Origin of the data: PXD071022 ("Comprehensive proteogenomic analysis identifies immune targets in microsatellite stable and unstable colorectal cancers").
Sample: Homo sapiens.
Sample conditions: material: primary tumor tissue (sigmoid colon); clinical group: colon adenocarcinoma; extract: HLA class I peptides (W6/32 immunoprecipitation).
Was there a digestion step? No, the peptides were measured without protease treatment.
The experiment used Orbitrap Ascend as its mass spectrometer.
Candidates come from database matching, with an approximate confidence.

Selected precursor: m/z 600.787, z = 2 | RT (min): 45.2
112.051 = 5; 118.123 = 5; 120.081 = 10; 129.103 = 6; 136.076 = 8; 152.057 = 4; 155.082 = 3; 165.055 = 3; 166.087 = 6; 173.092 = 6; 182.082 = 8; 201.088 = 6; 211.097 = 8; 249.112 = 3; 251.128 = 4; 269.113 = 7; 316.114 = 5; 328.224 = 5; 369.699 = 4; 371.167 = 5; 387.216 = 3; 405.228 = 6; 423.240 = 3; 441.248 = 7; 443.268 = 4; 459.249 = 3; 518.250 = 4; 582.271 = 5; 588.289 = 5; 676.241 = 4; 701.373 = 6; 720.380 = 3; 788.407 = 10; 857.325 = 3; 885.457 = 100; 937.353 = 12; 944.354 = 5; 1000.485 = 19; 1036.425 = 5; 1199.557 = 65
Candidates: {"AEDPSLERHF": "99%"}
Mods: none
Formula: C52H77N15O18
Theoretical neutral mass: 1199.5571 Da
Share of listed intensity explained: 48%
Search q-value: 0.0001
Stretches of unproven order: A1-E2, R8-H9
Peak assignments:
ion	m/z
imm. F	120.081
y1	166.087
a2	173.092
b2	201.088
b3	316.114
y3	459.249
b9^2	518.250
y4	588.289
y5	701.373
int PSLERH	720.380
y6	788.407
y7	885.457
y8	1000.485